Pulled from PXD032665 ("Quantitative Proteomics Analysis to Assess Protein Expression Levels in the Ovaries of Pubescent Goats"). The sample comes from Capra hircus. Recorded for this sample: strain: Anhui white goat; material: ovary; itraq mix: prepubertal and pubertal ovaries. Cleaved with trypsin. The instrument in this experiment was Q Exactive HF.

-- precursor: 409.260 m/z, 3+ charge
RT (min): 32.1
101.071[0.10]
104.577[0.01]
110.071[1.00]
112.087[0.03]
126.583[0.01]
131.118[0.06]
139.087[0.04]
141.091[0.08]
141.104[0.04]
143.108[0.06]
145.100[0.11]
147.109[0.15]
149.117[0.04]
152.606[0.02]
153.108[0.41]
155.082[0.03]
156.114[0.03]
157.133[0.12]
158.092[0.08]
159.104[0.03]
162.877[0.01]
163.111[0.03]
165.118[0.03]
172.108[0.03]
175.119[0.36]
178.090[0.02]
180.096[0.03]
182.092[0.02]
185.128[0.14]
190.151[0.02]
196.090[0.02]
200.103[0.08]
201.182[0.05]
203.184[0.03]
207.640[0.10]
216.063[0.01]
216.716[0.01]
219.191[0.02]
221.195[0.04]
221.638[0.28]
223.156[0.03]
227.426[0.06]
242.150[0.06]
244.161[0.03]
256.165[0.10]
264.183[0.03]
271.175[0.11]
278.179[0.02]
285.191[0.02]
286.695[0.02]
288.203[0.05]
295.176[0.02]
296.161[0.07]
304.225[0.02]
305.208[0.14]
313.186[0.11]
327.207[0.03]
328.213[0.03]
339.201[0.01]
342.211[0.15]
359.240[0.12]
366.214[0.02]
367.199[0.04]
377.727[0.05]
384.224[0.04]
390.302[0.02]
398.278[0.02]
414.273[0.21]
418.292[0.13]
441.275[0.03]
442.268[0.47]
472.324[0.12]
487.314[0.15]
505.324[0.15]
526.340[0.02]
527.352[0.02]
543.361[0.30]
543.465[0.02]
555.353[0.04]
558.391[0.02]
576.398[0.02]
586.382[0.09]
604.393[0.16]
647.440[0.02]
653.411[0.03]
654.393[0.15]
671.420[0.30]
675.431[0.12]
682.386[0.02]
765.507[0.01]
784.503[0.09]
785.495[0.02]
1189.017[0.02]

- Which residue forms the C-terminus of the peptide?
  Residue: arginine (R).

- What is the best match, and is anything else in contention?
  (itraq8)-HIQALAIR [99%]

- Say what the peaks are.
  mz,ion
101.071,imm Q
110.071,imm H
112.087,imm R-NH3
157.133,internal AL-CO
158.092,y1-NH3
172.108,internal QA-CO
175.119,y1
185.128,internal AL
200.103,internal QA
221.638,b1^2+
242.150,internal IQ
256.165,internal ALA
271.175,y2-NH3
278.179,b2^2+
288.203,y2
313.186,internal IQA
342.211,b3^2+
359.240,y3
377.727,b4^2+
384.224,internal QALA
414.273,a1
442.268,b1
472.324,y4
543.361,y5
555.353,b2
654.393,y6-NH3
671.420,y6
784.503,y7